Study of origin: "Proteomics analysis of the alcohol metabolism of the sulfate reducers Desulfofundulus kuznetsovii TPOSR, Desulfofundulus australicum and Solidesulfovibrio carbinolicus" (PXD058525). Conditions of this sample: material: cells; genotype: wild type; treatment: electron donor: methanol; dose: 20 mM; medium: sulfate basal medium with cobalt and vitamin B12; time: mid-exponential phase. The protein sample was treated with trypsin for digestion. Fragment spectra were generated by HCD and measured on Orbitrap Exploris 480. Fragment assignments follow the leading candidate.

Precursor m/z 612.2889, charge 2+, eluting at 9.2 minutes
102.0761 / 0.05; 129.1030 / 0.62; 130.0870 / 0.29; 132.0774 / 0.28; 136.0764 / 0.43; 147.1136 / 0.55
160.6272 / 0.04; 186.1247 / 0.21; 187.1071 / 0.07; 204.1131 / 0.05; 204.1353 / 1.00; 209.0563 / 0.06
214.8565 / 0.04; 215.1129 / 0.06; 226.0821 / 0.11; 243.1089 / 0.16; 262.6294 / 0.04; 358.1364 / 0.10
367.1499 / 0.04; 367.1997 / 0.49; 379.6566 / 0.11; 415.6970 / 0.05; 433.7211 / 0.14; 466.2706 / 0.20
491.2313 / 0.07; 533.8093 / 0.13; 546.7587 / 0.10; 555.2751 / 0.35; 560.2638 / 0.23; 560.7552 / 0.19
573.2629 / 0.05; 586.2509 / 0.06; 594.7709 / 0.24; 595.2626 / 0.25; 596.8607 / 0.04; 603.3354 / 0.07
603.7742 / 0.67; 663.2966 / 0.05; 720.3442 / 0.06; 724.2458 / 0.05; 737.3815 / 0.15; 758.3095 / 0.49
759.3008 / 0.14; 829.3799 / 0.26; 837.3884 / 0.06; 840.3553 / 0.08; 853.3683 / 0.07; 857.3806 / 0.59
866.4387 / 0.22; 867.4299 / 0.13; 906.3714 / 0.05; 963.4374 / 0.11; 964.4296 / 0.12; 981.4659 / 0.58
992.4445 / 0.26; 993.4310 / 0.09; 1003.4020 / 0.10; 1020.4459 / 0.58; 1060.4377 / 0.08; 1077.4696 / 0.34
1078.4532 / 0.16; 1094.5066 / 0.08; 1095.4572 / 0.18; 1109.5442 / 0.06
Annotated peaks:
147.1136 → y1 +K
204.1353 → y2 +G
367.1997 → y3 +Y
466.2706 → y4 +V
737.3815 → y6 +RD
866.4387 → y7 +E
433.7211 → y7^2
981.4659 → y8 +D
491.2313 → y8^2
1109.5442 → y9 +Q
555.2751 → y9^2
243.1089 → b2 +NQ
358.1364 → b3 +D
758.3095 → b6 +ERD
379.6566 → b6^2
857.3806 → b7 +V
1020.4459 → b8 +Y
1077.4696 → b9 +G
129.1030 → y1-H2O
130.0870 → y1-NH3
186.1247 → y2-H2O
187.1071 → y2-NH3
963.4374 → y8-H2O
964.4296 → y8-NH3
546.7587 → y9-NH3^2
226.0821 → b2-NH3
840.3553 → b7-NH3
1003.4020 → b8-NH3
1060.4377 → b9-NH3
215.1129 → a2
829.3799 → a7
992.4445 → a8
603.7742 → parent-NH3^2
136.0764 → imm Y
Plausible peptides:
#1 NQDERDVYGK, high, 99%
Calculated monoisotopic mass: 1222.5578 Da; Mass error: +4.4 ppm; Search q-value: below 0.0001; Neutral mass: 1222.563 Da